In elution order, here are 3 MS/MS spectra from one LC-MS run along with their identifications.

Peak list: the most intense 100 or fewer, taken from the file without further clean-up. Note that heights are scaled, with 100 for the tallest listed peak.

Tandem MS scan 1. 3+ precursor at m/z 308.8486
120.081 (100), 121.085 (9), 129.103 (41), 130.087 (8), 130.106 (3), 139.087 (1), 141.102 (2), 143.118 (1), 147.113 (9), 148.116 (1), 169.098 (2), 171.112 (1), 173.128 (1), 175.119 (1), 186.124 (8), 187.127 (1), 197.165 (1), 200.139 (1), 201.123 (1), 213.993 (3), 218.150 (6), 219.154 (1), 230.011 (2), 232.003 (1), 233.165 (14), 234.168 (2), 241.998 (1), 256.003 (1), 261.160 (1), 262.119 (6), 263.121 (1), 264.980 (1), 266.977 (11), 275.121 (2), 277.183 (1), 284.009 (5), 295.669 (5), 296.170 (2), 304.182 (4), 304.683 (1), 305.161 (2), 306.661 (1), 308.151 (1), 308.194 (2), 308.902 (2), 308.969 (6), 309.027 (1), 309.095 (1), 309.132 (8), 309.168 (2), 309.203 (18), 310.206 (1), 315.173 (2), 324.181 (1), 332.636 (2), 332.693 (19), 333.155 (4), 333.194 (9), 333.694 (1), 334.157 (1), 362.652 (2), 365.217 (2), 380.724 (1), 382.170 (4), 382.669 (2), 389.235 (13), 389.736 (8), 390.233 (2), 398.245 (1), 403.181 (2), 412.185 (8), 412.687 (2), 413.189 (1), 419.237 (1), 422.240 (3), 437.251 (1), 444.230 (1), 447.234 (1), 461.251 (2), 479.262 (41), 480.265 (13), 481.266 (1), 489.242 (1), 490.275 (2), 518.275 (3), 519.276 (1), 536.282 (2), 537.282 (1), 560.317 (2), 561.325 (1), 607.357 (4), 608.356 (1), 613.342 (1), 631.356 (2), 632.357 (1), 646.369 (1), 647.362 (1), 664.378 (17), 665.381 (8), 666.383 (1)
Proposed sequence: FLGKGGFAK (confidence 99%)
Intensity explained: 75%
Bond coverage: 8 of 8
Order not shown by the fragments: none
Labelled peaks: 120.081 F immonium; 129.103 y1-18; 479.262 y5; 332.693 y7^2+; 664.378 y7; 233.165 a2; 480.265 y5 13C; 389.235 y8^2+; 333.194 y7^2+ 13C; 147.113 y1; 121.085 F immonium 13C; 389.736 y8^2+ 13C; 186.124 int GK; 665.381 y7 13C; 130.087 y1-17; 218.150 y2; 262.119 int GGF; 295.669 y6-17^2+; 304.182 y6^2+; 333.155 int GGFA; 607.357 y6; 422.240 y4; 130.106 y1-18 13C; 234.168 a2 13C; 296.170 y6-17^2+ 13C; 365.217 y3; 560.317 b6; 608.356 y6 13C; 304.683 y6^2+ 13C; 200.139 y2-18; 171.112 int LG; 263.121 int GGF 13C; 261.160 b2; 666.383 y7 13C2; 324.181 y7-17^2+; 333.694 y7^2+ 13C2; 481.266 y5 13C2; 334.157 int GGFA 13C; 143.118 int LG-28; 148.116 y1 13C; 219.154 y2 13C; 201.123 y2-17; 380.724 y8-17^2+; 561.325 b6 13C; 187.127 int GK 13C

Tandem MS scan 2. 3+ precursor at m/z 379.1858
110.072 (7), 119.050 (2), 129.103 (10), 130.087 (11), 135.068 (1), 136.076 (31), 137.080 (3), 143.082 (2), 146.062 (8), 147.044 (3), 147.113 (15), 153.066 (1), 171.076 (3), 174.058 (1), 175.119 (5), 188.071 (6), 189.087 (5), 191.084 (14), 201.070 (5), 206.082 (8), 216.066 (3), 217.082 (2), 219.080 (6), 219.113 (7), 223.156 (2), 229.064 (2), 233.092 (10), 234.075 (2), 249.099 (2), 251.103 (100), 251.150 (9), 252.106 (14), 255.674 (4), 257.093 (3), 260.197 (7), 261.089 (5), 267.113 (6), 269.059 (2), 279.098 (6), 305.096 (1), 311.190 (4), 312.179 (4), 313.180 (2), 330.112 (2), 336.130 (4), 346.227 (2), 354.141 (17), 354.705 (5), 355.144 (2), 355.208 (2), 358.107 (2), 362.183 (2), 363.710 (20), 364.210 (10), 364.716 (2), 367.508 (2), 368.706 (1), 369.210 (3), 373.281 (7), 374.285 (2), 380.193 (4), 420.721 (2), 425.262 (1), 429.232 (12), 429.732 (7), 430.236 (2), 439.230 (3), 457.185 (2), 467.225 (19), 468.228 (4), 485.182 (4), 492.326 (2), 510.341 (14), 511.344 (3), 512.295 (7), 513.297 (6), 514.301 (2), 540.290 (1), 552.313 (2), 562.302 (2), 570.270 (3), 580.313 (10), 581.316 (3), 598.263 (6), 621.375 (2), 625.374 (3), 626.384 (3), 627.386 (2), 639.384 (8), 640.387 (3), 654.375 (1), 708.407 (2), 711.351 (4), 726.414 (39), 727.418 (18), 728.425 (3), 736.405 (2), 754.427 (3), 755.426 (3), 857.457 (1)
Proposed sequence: N[+0.9840]YMSEHLLK (confidence 99%)
Intensity explained: 74%
Bond coverage: 7 of 8
Order not shown by the fragments: N1-Y2
Labelled peaks: 251.103 a2; 726.414 y6; 136.076 Y immonium; 363.710 y6^2+; 467.225 int SEHL; 727.418 y6 13C; 354.141 int SEH; 147.113 y1; 510.341 y4; 252.106 a2 13C; 191.084 int MS-28; 429.232 y7^2+; 130.087 y1-17; 129.103 y1-18; 364.210 y6^2+ 13C; 251.150 int HL; 639.384 y5; 110.072 H immonium; 429.732 y7^2+ 13C; 260.197 y2; 373.281 y3; 219.080 int MS; 279.098 b2; 189.087 int SE-28; 261.089 b2-18; 201.070 int MS-18; 354.705 y6-18^2+; 485.182 int MSEH; 336.130 int SEH-18; 468.228 int SEHL 13C; 380.193 int EHL; 311.190 y5-18^2+; 255.674 y4^2+; 640.387 y5 13C; 728.425 y6 13C2; 511.344 y4 13C; 137.080 Y immonium 13C; 420.721 y7-17^2+; 355.144 int SEH 13C; 362.183 int EHL-18; 621.375 y5-18; 374.285 y3 13C; 223.156 int HL-28; 708.407 y6-18; 217.082 int SE; 355.208 y6-18^2+ 13C; 430.236 y7^2+ 13C2; 492.326 y4-18; 857.457 y7

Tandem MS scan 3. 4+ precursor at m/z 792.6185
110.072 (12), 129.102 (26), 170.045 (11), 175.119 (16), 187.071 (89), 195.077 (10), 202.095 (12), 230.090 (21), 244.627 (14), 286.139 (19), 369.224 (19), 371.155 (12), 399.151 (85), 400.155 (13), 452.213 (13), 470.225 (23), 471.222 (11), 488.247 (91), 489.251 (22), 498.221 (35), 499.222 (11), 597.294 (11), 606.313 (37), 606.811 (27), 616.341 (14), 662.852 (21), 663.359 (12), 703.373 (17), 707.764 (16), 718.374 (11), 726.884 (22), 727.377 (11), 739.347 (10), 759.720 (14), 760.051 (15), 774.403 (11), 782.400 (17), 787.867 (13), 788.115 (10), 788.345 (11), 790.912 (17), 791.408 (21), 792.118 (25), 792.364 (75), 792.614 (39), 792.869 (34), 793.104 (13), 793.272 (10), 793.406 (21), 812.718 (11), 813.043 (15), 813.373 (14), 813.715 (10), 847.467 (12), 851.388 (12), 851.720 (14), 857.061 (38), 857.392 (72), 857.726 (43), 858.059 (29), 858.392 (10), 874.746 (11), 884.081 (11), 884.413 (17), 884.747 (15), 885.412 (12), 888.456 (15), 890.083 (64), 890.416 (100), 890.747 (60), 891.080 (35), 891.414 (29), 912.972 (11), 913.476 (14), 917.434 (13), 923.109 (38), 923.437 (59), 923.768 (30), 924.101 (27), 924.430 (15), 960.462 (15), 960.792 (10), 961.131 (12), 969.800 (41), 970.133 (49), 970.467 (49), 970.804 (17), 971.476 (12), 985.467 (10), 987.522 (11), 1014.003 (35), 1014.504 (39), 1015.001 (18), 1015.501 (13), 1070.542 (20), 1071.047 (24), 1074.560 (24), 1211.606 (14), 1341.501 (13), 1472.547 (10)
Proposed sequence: ETGEVVDC[+57.0215]HLSDMLQQLHSVNASKPSER selected as M+1 (confidence 90%)
Intensity explained: 41%
Bond coverage: 17 of 27
Order not shown by the fragments: E1-G3, E4-C8, S11-D12, M13-L14, P25-E27
Labelled peaks: 488.247 y4; 187.071 int GE; 399.151 b4-18; 1014.504 y18^2+ 13C; 606.313 y11^2+; 1014.003 y18^2+; 498.221 b5-18; 606.811 y11^2+ 13C; 1071.047 y19^2+ 13C; 1074.560 y10; 726.884 y13^2+; 489.251 y4 13C; 662.852 y12^2+; 791.408 y14^2+ 13C; 1070.542 y19^2+; 286.139 int GEV; 1015.001 y18^2+ 13C2; 782.400 y14-17^2+; 790.912 y14^2+; 703.373 y6; 175.119 y1; 960.462 y25^3+; 760.051 y20^3+ 13C; 888.456 y8; 759.720 y20^3+; 1211.606 y11; 913.476 y16^2+ 13C; 616.341 y5; 244.627 y4^2+; 400.155 b4-18 13C; 1015.501 y18^2+ 13C3; 787.867 prec-18^4+; 110.072 H immonium; 961.131 y25^3+ 13C2; 663.359 y12^2+ 13C; 718.374 y13-17^2+; 471.222 y4-17; 597.294 b6-18; 987.522 y9; 499.222 b5-18 13C; 912.972 y16^2+; 774.403 y7; 960.792 y25^3+ 13C; 788.115 prec-17^4+

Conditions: Species of origin: Homo sapiens. Proteins were cut into peptides with trypsin. Fragmentation mode: HCD.